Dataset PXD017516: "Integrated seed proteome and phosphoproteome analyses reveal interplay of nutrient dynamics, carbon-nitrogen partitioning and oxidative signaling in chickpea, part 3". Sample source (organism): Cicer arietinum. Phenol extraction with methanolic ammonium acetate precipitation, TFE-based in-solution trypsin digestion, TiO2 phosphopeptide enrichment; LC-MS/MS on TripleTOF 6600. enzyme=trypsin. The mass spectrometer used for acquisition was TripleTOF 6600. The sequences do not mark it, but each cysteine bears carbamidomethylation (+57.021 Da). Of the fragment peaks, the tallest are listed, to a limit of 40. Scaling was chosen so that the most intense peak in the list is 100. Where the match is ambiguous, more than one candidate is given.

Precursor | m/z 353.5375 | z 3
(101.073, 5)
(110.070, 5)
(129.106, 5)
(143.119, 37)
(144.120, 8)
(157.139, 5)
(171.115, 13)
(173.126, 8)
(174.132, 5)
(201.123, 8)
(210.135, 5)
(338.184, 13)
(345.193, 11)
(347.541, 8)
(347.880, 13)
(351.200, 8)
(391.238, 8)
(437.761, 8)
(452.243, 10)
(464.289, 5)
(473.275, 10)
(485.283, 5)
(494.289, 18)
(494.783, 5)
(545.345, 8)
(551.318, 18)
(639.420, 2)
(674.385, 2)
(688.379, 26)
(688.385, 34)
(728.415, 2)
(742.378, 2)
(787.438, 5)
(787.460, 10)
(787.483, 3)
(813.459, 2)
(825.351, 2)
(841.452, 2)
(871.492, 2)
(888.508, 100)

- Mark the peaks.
  y3 at 351.200 | y4 at 452.243 | y5 at 551.318 | y6 at 688.379 | y7 at 787.438 | y8 at 888.508 | y9++ at 494.289 | b2 at 171.115 | y9-H2O++ at 485.283 | a2 at 143.119 | p-H2O+++ at 347.541 | int. VT at 201.123 | int. TVH at 338.184 | imm. H at 110.070

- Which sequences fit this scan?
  {"AVTVHVTGFK": "99%"}

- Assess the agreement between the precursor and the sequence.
  Error -1.3 ppm vs. calculated m/z 353.5380.

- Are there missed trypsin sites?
  No missed cleavages.

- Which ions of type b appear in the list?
  b2.